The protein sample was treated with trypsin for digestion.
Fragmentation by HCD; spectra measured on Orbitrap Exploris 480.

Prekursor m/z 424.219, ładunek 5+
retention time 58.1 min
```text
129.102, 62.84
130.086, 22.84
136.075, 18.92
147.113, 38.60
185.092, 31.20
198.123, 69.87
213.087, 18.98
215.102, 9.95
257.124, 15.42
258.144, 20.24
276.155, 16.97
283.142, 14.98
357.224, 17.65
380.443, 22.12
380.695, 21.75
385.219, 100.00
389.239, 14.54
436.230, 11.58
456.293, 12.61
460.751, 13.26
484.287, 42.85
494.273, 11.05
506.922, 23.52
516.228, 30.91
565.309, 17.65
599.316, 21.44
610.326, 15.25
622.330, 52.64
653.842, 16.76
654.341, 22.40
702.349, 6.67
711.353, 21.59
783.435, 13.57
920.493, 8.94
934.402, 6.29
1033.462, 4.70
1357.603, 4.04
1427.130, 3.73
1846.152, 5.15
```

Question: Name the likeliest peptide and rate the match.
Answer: {"KGGAAVDPDSGLEHSAHVLEK": 0.99}

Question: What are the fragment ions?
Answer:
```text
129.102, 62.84 y1-H2O
130.086, 22.84 y1-NH3
136.075, 18.92 ?
147.113, 38.60 y1
185.092, 31.20 internal-DP-CO
198.123, 69.87 ?
213.087, 18.98 internal-DP
215.102, 9.95 internal-VD
257.124, 15.42 internal-GGAA
258.144, 20.24 y2-H2O
276.155, 16.97 y2
283.142, 14.98 ?
357.224, 17.65 a5
380.443, 22.12 ?
380.695, 21.75 ?
385.219, 100.00 b5
389.239, 14.54 y3
436.230, 11.58 y12³⁺
456.293, 12.61 a6
460.751, 13.26 y8²⁺
484.287, 42.85 b6
494.273, 11.05 ?
506.922, 23.52 y14³⁺
516.228, 30.91 ?
565.309, 17.65 ?
599.316, 21.44 b7
610.326, 15.25 y11²⁺
622.330, 52.64 ?
653.842, 16.76 y12²⁺
654.341, 22.40 y12²⁺+i
702.349, 6.67 y13-H2O²⁺
711.353, 21.59 y13²⁺
783.435, 13.57 y7
920.493, 8.94 y8
934.402, 6.29 ?
1033.462, 4.70 ?
1357.603, 4.04 ?
1427.130, 3.73 ?
1846.152, 5.15 ?
```

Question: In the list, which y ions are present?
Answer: y1, y2, y3, y7, y8, y11, y12, y13 and y14.